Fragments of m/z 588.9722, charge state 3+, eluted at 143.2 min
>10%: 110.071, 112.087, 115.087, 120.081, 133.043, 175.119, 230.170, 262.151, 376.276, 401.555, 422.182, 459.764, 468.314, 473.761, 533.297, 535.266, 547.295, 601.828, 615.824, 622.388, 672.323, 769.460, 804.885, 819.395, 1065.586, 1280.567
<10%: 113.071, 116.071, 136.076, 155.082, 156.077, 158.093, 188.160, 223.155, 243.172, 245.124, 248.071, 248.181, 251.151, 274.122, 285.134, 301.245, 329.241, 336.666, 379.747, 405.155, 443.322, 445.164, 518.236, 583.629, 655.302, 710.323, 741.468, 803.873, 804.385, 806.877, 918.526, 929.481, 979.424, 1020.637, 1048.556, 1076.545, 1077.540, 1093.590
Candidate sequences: {"[+229.1629]-VRPGFC[+57.0215]FHLC[+57.0215]SR": 0.99}
Modifications: a TMT 6/10/11-plex tag on the N-terminus, carbamidomethylation on C6 and carbamidomethylation on C10 | Formula: C75[13C]4H122N23[15N]O18S2 | Precursor mass error: +1.9 ppm | Share of listed intensity explained: 76% | Cleavages seen: 9 of 11 | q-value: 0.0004 | Source protein: ATP-dependent RNA helicase A (Dhx9, O70133) | Protein positions: 770-781 | Species: Mus musculus | Neutral mass: 1763.895 Da
Assigned peaks: 175.12: y1; 262.15: y2; 422.18: y3; 535.27: y4; 672.32: y5; 336.67: y5(2+); 819.40: y6; 979.42: y7; 1280.57: y10; 329.24: b1; 243.17: b2(2+); 473.76: b6(2+); 1093.59: b7; 547.30: b7(2+); 615.82: b8(2+); 158.09: y1-NH3; 245.12: y2-NH3; 405.16: y3-NH3; 518.24: y4-NH3; 655.30: y5-NH3; 710.32: y11-NH3(2+); 468.31: b2-NH3; 622.39: b4-NH3; 769.46: b5-NH3; 929.48: b6-NH3; 301.25: a1; 1065.59: a7; 155.08: internal PG; 223.16: internal HL-CO; 248.07: internal C[+57.0215]S; 251.15: internal HL; 274.12: internal LC[+57.0215]; 285.13: internal FH; 445.16: internal C[+57.0215]FH; 110.07: immonium H; 112.09: immonium R-NH3; 120.08: immonium F; 133.04: immonium C(cam); 230.17: whole tag

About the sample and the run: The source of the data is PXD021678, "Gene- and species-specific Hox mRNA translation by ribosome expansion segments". Origin (species): Mus musculus. The study asks how a stem-loop in the 5' UTR of mouse Hoxa9 mRNA recruits ribosomes through rRNA expansion segment ES9S. RNA-protein complexes were pulled down with 4xS1m-aptamer fusion RNAs (Hoxa9 elements P3 and P4 in C3H/10T1/2 cell lysate; Hoxa9 IRES180 and an unrelated viral IRES in E11.5 embryo lysate) against an aptamer-only control, and quantified by TMT 6plex. Sample details: strain: C3H/10T1/2; material: cell lysate; extract: 4xS1m aptamer RNA pulldown, RNase A eluate. Peptides were generated by digestion with trypsin. Spectra were acquired by HCD fragmentation; the instrument was LTQ Orbitrap Elite.